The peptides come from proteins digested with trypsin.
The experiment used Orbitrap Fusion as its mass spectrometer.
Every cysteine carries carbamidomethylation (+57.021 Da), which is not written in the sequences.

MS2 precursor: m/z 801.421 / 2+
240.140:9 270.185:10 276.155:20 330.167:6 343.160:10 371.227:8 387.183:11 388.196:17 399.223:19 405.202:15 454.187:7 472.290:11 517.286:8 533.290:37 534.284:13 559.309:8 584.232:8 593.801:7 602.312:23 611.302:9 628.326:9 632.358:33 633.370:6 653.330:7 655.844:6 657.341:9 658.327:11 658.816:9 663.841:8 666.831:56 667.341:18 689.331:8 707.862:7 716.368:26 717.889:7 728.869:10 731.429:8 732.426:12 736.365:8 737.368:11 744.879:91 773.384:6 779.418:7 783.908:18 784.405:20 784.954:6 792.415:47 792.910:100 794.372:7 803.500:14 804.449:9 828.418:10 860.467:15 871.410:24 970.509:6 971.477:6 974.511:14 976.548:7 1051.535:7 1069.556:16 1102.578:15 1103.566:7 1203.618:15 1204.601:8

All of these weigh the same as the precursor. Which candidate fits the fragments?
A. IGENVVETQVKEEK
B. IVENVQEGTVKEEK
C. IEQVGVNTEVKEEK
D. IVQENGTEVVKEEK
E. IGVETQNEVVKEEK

IGVETQNEVVKEEK, option E. Compare the matched b and y ions: 8 for A, 7 for B, 7 for C, 10 for D and 19 for E.

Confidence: confident
Marked peaks:
270.185,b3
276.155,y2
330.167,int VET
343.160,int NEV
371.227,a4
387.183,y3-H2O
399.223,b4
405.202,y3
533.290,y4
593.801,y10-NH3(2+)
602.312,y10(2+)
611.302,b6-NH3
628.326,b6
632.358,y5
658.327,y11-NH3(2+)
663.841,b12(2+)
666.831,y11(2+)
707.862,y12-NH3(2+)
716.368,y12(2+)
731.429,y6
736.365,y13-NH3(2+)
744.879,y13(2+)
792.415,precursor-H2O(2+)
792.910,precursor-NH3(2+)
860.467,y7
871.410,b8
974.511,y8
1051.535,b10-H2O
1069.556,b10
1102.578,y9
1203.618,y10